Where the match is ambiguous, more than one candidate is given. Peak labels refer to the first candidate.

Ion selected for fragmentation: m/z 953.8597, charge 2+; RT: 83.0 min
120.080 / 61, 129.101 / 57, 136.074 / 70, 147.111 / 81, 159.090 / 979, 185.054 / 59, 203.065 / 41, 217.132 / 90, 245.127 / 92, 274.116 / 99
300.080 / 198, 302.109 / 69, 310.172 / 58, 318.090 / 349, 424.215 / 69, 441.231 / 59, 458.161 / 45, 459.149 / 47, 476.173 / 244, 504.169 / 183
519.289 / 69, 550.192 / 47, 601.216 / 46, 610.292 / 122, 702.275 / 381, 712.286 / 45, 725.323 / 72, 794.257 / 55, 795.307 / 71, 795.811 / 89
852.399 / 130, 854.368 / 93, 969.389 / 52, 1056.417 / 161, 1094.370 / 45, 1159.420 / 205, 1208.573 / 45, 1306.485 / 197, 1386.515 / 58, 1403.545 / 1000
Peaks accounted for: y1+ +K = 147.11, y2+ +Y = 310.17, y3+ +N = 424.22, y4+ +W = 610.29, y5+ +D = 725.32, y6+ +E = 854.37, y7+ +D = 969.39, y8+ +S = 1056.42, y9+ +C = 1159.42, y10+ +F = 1306.49, y11+ +P = 1403.55, y11++ = 702.28, y12++ +W = 795.31, b2+ +DS = 203.07, b3+ +D = 318.09, b4+ +W = 504.17, b5+ +P = 601.22, y1-H2O+ = 129.10, y11-NH3+ = 1386.52, b2-H2O+ = 185.05, b3-H2O+ = 300.08, a4+ = 476.17, int. PF-CO = 217.13, int. PF = 245.13, int. DW-CO = 274.12, int. DW = 302.11, int. PFCSD = 550.19, Imm-F = 120.08, Imm-Y = 136.07, Imm-W = 159.09, y12++ iso1 = 795.81
Putative peptide: DSDWPFCSDEDWNYK
Confidence: secure, 99%
Chemical formula: C85H107N19O30S
Theoretical neutral mass: 1905.7152 Da
Mass error: -5.4 ppm
Explained intensity: 91%
Observed mass: 1905.705 Da

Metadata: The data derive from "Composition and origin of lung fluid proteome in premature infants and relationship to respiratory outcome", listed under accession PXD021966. organism=Homo sapiens. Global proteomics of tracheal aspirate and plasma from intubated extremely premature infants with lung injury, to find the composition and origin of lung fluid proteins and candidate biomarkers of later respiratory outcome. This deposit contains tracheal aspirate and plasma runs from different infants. Recorded for this sample: material: tracheal aspirate; clinical group: intubated premature infant with lung injury. For digestion, trypsin was used. Which instrument and fragmentation? Q Exactive and HCD.